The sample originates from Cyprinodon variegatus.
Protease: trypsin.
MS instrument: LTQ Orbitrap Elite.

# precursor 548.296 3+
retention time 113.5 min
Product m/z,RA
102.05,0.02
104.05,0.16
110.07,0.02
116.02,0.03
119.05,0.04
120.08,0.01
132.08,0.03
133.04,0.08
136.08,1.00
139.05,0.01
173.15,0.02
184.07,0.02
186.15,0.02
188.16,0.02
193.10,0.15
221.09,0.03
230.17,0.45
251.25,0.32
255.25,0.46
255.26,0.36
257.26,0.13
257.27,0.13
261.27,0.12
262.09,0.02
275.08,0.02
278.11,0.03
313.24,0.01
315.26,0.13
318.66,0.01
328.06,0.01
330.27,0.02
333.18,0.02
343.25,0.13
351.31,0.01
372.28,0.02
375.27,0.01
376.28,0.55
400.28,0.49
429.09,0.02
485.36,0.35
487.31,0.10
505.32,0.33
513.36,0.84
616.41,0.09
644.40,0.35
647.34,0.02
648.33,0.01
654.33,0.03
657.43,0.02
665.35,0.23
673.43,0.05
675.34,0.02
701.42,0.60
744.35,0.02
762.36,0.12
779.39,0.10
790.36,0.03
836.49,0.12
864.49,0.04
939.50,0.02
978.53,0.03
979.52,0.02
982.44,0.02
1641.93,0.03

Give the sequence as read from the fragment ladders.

Taking the precursor at m/z 548.296 with its charge of 3+, we get a neutral mass of 1641.866 Da.

From a start of water plus a proton (19.018), the y ions read from the C-terminal end:
y1 376.28: +357.26 = K(+229.16)
y2 505.32: +129.04 = E
y3 665.35: +160.03 = C(+57.02)
y4 779.39: +114.04 = N
Gap between the last y ion and the whole peptide (MH+): 863.48 = an unread stretch

b series (read from the N-terminus; start 1.007, a proton):
b1 343.25: +342.24 = L/I with the terminal +229.16
b2 400.28: +57.03 = G
b3 513.36: +113.08 = L/I
b4 644.40: +131.04 = M
b5 701.42: +57.02 = G
b6 864.49: +163.07 = Y
b7 978.53: +114.04 = N
Delta mass, final b ion to full peptide (MH+ minus water): 646.33 = an unread stretch

The peptide in the match is (+229.16)-IGLMGYNC(+57.02)EK(+229.16), at 1641.862 Da by calculation. Note that the steps do not separate L from I.

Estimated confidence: near certain, 99%
Fragment assignments:
136.08 → imm(Y)
513.36 → b3
701.42 → b5
376.28 → y1
400.28 → b2
230.17 → cleaved tag
644.40 → b4
485.36 → a3
505.32 → y2
665.35 → y3
104.05 → imm(M)
193.10 → internal GY-CO
343.25 → b1
315.26 → a1
836.49 → a6
762.36 → y4-NH3
779.39 → y4
487.31 → y2-H2O
616.41 → a4
133.04 → imm(C(cam))
673.43 → a5
864.49 → b6
221.09 → internal GY
978.53 → b7
278.11 → internal YN
333.18 → y3(2+)
982.44 → y6-NH3
102.05 → imm(E)
647.34 → y3-H2O
372.28 → a2
275.08 → internal NC(+57.02)
648.33 → y3-NH3